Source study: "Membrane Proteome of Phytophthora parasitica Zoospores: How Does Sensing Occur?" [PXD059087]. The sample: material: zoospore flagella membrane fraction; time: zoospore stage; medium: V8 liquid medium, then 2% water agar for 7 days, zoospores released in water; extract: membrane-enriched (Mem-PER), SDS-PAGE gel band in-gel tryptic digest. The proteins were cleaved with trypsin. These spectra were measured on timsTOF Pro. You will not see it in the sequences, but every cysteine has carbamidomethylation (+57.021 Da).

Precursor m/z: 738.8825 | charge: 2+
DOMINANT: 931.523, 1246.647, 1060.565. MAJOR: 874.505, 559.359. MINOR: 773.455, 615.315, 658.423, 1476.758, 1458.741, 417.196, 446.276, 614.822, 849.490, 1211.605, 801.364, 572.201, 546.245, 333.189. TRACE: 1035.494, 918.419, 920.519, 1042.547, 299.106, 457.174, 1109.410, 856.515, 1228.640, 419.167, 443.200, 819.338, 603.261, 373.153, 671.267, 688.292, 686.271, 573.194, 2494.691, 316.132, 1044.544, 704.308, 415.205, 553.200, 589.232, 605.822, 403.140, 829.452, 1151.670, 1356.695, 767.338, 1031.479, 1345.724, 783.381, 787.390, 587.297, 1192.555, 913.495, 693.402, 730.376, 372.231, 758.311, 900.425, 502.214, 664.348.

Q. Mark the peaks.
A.
316.132 → internal WE
333.189 → y3
373.153 → internal WEG
417.196 → b3
446.276 → y4
546.245 → b4
559.359 → y5
603.261 → b5
614.822 → y11-H2O++
615.315 → y11-NH3++
658.423 → y6
664.348 → y12-H2O++
704.308 → b6
730.376 → precursor-NH3++
773.455 → y7
819.338 → b7
874.505 → y8
918.419 → b8
931.523 → y9
1031.479 → b9
1042.547 → y10-H2O
1060.565 → y10
1228.640 → y11-H2O
1246.647 → y11
1345.724 → y12
1476.758 → precursor

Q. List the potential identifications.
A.
  MVWEGTDVILTGR: 0.99